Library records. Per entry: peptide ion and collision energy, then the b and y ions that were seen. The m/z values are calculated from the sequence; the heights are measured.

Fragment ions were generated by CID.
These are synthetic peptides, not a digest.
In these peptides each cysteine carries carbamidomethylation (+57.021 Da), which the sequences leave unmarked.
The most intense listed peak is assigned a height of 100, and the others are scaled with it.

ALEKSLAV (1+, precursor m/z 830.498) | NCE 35
pic 314.17 intensité 3 "b3" | pic 442.27 intensité 10 "b4" | pic 517.33 intensité 8 "y5" | pic 529.30 intensité 18 "b5" | pic 642.38 intensité 47 "b6" | pic 646.38 intensité 8 "y6" | pic 713.42 intensité 100 "b7"

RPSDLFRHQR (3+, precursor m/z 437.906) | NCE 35
pic 175.12 intensité 5 "y1" | pic 303.18 intensité 2 "y2" | pic 341.19 intensité 1 "b3" | pic 358.69 intensité 1 "b6(2+)" | pic 372.21 intensité 1 "y5(2+)" | pic 428.75 intensité 100 "y6(2+)" | pic 456.22 intensité 35 "b4" | pic 505.27 intensité 2 "b8(2+)"
pic 529.78 intensité 3 "y8(2+)" | pic 569.30 intensité 15 "b5" | pic 578.30 intensité 34 "y9(2+)" | pic 716.37 intensité 2 "b6"

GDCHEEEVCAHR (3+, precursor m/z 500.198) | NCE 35
pic 156.59 intensité 2 "y2(2+)" | pic 173.06 intensité 2 "b2" | pic 175.12 intensité 9 "y1" | pic 192.11 intensité 4 "y3(2+)" | pic 272.13 intensité 20 "y4(2+)" | pic 312.18 intensité 16 "y2" | pic 321.66 intensité 23 "y5(2+)" | pic 333.09 intensité 2 "b3"
pic 364.62 intensité 1 "b6(2+)" | pic 383.21 intensité 46 "y3" | pic 386.18 intensité 9 "y6(2+)" | pic 429.14 intensité 13 "b7(2+)" | pic 450.70 intensité 2 "y7(2+)" | pic 470.15 intensité 9 "b4" | pic 478.67 intensité 28 "b8(2+)" | pic 515.22 intensité 5 "y8(2+)"
pic 543.25 intensité 100 "y4" | pic 558.69 intensité 7 "b9(2+)" | pic 583.75 intensité 28 "y9(2+)" | pic 594.21 intensité 5 "b10(2+)" | pic 599.19 intensité 4 "b5" | pic 642.31 intensité 16 "y5" | pic 662.74 intensité 12 "b11(2+)" | pic 663.77 intensité 24 "y10(2+)"
pic 721.28 intensité 5 "y11(2+)" | pic 728.23 intensité 10 "b6" | pic 771.36 intensité 2 "y6" | pic 857.27 intensité 35 "b7" | pic 956.34 intensité 12 "b8" | pic 1187.41 intensité 1 "b10"

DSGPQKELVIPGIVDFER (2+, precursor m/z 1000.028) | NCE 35
pic 451.23 intensité 11 "y3" | pic 485.20 intensité 3 "b5" | pic 566.26 intensité 3 "y4" | pic 613.29 intensité 4 "b6" | pic 665.33 intensité 4 "y5" | pic 742.34 intensité 7 "b7" | pic 757.93 intensité 2 "y13(2+)" | pic 835.43 intensité 5 "y7"
pic 855.42 intensité 10 "b8" | pic 870.49 intensité 6 "y15(2+)" | pic 899.00 intensité 10 "y16(2+)" | pic 932.48 intensité 100 "y8" | pic 942.51 intensité 56 "y17(2+)" | pic 954.49 intensité 18 "b9" | pic 1045.57 intensité 34 "y9" | pic 1067.57 intensité 37 "b10"
pic 1144.64 intensité 20 "y10" | pic 1257.72 intensité 21 "y11" | pic 1334.73 intensité 2 "b13" | pic 1386.76 intensité 21 "y12" | pic 1433.80 intensité 2 "b14" | pic 1514.86 intensité 3 "y13" | pic 1548.83 intensité 5 "b15" | pic 1824.94 intensité 1 "b17"

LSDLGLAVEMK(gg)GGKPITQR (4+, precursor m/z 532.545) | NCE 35
pic 175.12 intensité 1 "y1" | pic 201.12 intensité 8 "b2" | pic 202.62 intensité 1 "y3(2+)" | pic 286.17 intensité 2 "y8(3+)" | pic 307.68 intensité 8 "y5(2+)" | pic 316.15 intensité 6 "b3" | pic 366.88 intensité 2 "y9(3+)" | pic 371.73 intensité 2 "y6(2+)"
pic 400.24 intensité 2 "y7(2+)" | pic 404.23 intensité 4 "y3" | pic 410.56 intensité 6 "y10(3+)" | pic 429.23 intensité 19 "b4" | pic 453.58 intensité 5 "y11(3+)" | pic 486.26 intensité 19 "b5" | pic 505.27 intensité 8 "b14(3+)" | pic 510.28 intensité 15 "y13(3+)"
pic 517.31 intensité 5 "y4" | pic 547.98 intensité 3 "y14(3+)" | pic 549.82 intensité 9 "y9(2+)" | pic 566.98 intensité 35 "y15(3+)" | pic 599.34 intensité 7 "b6" | pic 604.68 intensité 31 "y16(3+)" | pic 609.00 intensité 2 "b17(3+)" | pic 614.36 intensité 32 "y5"
pic 615.34 intensité 29 "y10(2+)" | pic 636.34 intensité 4 "b11(2+)" | pic 643.02 intensité 100 "y17(3+)" | pic 651.69 intensité 2 "b18(3+)" | pic 664.85 intensité 1 "b12(2+)" | pic 670.38 intensité 11 "b7" | pic 672.03 intensité 72 "y18(3+)" | pic 679.86 intensité 42 "y11(2+)"
pic 693.36 intensité 2 "b13(2+)" | pic 729.40 intensité 19 "y12(2+)" | pic 742.46 intensité 2 "y6" | pic 757.41 intensité 3 "b14(2+)" | pic 764.92 intensité 27 "y13(2+)" | pic 769.45 intensité 3 "b8" | pic 821.46 intensité 3 "y14(2+)" | pic 849.97 intensité 5 "y15(2+)"
pic 898.49 intensité 2 "b9"

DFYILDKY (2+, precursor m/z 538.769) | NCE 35
pic 182.08 intensité 38 "y1" | pic 263.10 intensité 43 "b2" | pic 310.18 intensité 24 "y2" | pic 407.72 intensité 18 "y6(2+)" | pic 425.20 intensité 47 "y3" | pic 426.17 intensité 100 "b3" | pic 448.23 intensité 21 "b7(2+)" | pic 481.26 intensité 6 "y7(2+)"
pic 651.37 intensité 60 "y5" | pic 652.33 intensité 48 "b5" | pic 767.36 intensité 20 "b6" | pic 814.43 intensité 93 "y6" | pic 895.46 intensité 78 "b7"

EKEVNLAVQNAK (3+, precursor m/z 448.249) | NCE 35
pic 129.58 intensité 2 "b2(2+)" | pic 147.11 intensité 2 "y1" | pic 230.63 intensité 1 "y4(2+)" | pic 280.16 intensité 15 "y5(2+)" | pic 300.65 intensité 2 "b5(2+)" | pic 315.68 intensité 11 "y6(2+)" | pic 332.19 intensité 4 "y3" | pic 357.20 intensité 7 "b6(2+)"
pic 372.22 intensité 13 "y7(2+)" | pic 387.19 intensité 1 "b3" | pic 392.71 intensité 23 "b7(2+)" | pic 429.25 intensité 24 "y8(2+)" | pic 442.25 intensité 1 "b8(2+)" | pic 460.25 intensité 27 "y4" | pic 486.26 intensité 2 "b4" | pic 506.28 intensité 4 "b9(2+)"
pic 543.30 intensité 3 "y10(2+)" | pic 559.32 intensité 100 "y5" | pic 563.30 intensité 3 "b10(2+)" | pic 598.82 intensité 5 "b11(2+)" | pic 600.30 intensité 8 "b5" | pic 607.35 intensité 5 "y11(2+)" | pic 630.36 intensité 23 "y6" | pic 713.38 intensité 5 "b6"
pic 743.44 intensité 3 "y7" | pic 784.42 intensité 3 "b7"

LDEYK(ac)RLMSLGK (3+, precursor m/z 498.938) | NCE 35
pic 229.12 intensité 13 "b2" | pic 358.16 intensité 2 "b3" | pic 402.74 intensité 8 "y7(2+)" | pic 404.25 intensité 7 "y4" | pic 424.22 intensité 2 "b6(2+)" | pic 480.76 intensité 7 "b7(2+)" | pic 487.79 intensité 12 "y8(2+)" | pic 535.29 intensité 4 "y5"
pic 546.28 intensité 2 "b8(2+)" | pic 569.33 intensité 20 "y9(2+)" | pic 633.85 intensité 100 "y10(2+)" | pic 648.37 intensité 1 "y6" | pic 674.85 intensité 1 "b11(2+)" | pic 691.33 intensité 43 "b5" | pic 691.36 intensité 31 "y11(2+)"

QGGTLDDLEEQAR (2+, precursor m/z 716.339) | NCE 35
pic 243.11 intensité 2 "b3" | pic 246.16 intensité 12 "y2" | pic 344.16 intensité 5 "b4" | pic 374.21 intensité 21 "y3" | pic 457.24 intensité 4 "b5" | pic 503.26 intensité 56 "y4" | pic 544.76 intensité 5 "y9(2+)" | pic 572.27 intensité 6 "b6"
pic 595.29 intensité 3 "y10(2+)" | pic 623.80 intensité 6 "y11(2+)" | pic 632.30 intensité 56 "y5" | pic 652.31 intensité 14 "y12(2+)" | pic 687.29 intensité 10 "b7" | pic 745.38 intensité 34 "y6" | pic 800.38 intensité 5 "b8" | pic 860.41 intensité 58 "y7"
pic 929.42 intensité 6 "b9" | pic 975.44 intensité 100 "y8" | pic 1058.46 intensité 3 "b10" | pic 1088.52 intensité 26 "y9" | pic 1186.52 intensité 5 "b11" | pic 1189.57 intensité 5 "y10" | pic 1246.59 intensité 7 "y11" | pic 1257.56 intensité 4 "b12"
pic 1303.61 intensité 1 "y12"

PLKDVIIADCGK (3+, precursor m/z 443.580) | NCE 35
pic 211.14 intensité 2 "b2" | pic 227.64 intensité 6 "b4(2+)" | pic 275.62 intensité 5 "y5(2+)" | pic 277.17 intensité 2 "b5(2+)" | pic 332.16 intensité 44 "y6(2+)" | pic 333.71 intensité 49 "b6(2+)" | pic 339.24 intensité 2 "b3" | pic 364.16 intensité 11 "y3"
pic 388.70 intensité 4 "y7(2+)" | pic 390.25 intensité 42 "b7(2+)" | pic 425.77 intensité 12 "b8(2+)" | pic 454.27 intensité 3 "b4" | pic 479.19 intensité 32 "y4" | pic 483.29 intensité 8 "b9(2+)" | pic 495.75 intensité 1 "y9(2+)" | pic 550.23 intensité 100 "y5"
pic 553.33 intensité 10 "b5" | pic 559.80 intensité 8 "y10(2+)" | pic 563.30 intensité 2 "b10(2+)" | pic 616.34 intensité 4 "y11(2+)" | pic 663.31 intensité 60 "y6" | pic 666.42 intensité 39 "b6" | pic 779.50 intensité 3 "b7"

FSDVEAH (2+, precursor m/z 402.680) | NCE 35
pic 156.08 intensité 4 "y1" | pic 227.11 intensité 7 "y2" | pic 235.11 intensité 46 "b2" | pic 329.15 intensité 3 "y6(2+)" | pic 350.13 intensité 11 "b3" | pic 356.16 intensité 14 "y3" | pic 449.20 intensité 5 "b4" | pic 455.22 intensité 15 "y4"
pic 570.25 intensité 100 "y5" | pic 578.25 intensité 3 "b5" | pic 649.28 intensité 2 "b6" | pic 657.28 intensité 29 "y6"

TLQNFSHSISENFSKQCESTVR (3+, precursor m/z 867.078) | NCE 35
pic 343.20 intensité 2 "b3" | pic 375.24 intensité 5 "y3" | pic 440.20 intensité 5 "y7(2+)" | pic 457.24 intensité 5 "b4" | pic 458.22 intensité 5 "b8(2+)" | pic 462.27 intensité 17 "y4" | pic 504.25 intensité 5 "y8(2+)" | pic 514.76 intensité 5 "b9(2+)"
pic 547.77 intensité 10 "y9(2+)" | pic 558.28 intensité 7 "b10(2+)" | pic 591.31 intensité 14 "y5" | pic 604.31 intensité 14 "b5" | pic 621.30 intensité 14 "y10(2+)" | pic 622.80 intensité 10 "b11(2+)" | pic 678.32 intensité 36 "y11(2+)" | pic 679.82 intensité 17 "b12(2+)"
pic 691.34 intensité 14 "b6" | pic 742.84 intensité 12 "y12(2+)" | pic 751.34 intensité 38 "y6" | pic 753.35 intensité 43 "b13(2+)" | pic 786.36 intensité 40 "y13(2+)" | pic 796.87 intensité 26 "b14(2+)" | pic 828.40 intensité 14 "b7" | pic 842.90 intensité 36 "y14(2+)"
pic 860.92 intensité 7 "b15(2+)" | pic 879.40 intensité 33 "y7" | pic 886.42 intensité 33 "y15(2+)" | pic 915.43 intensité 14 "b8" | pic 924.95 intensité 10 "b16(2+)" | pic 954.95 intensité 55 "y16(2+)" | pic 998.46 intensité 100 "y17(2+)" | pic 1004.96 intensité 7 "b17(2+)"
pic 1007.49 intensité 12 "y8" | pic 1028.52 intensité 12 "b9" | pic 1069.48 intensité 19 "b18(2+)" | pic 1072.00 intensité 26 "y18(2+)" | pic 1094.53 intensité 26 "y9" | pic 1113.00 intensité 7 "b19(2+)" | pic 1115.55 intensité 7 "b10" | pic 1129.02 intensité 95 "y19(2+)"
pic 1163.52 intensité 17 "b20(2+)" | pic 1193.05 intensité 50 "y20(2+)" | pic 1213.06 intensité 14 "b21(2+)" | pic 1241.59 intensité 5 "y10" | pic 1244.59 intensité 14 "b11" | pic 1249.59 intensité 2 "y21(2+)" | pic 1355.64 intensité 2 "y11" | pic 1358.63 intensité 7 "b12"
pic 1505.70 intensité 7 "b13" | pic 1571.71 intensité 5 "y13" | pic 1592.73 intensité 5 "b14"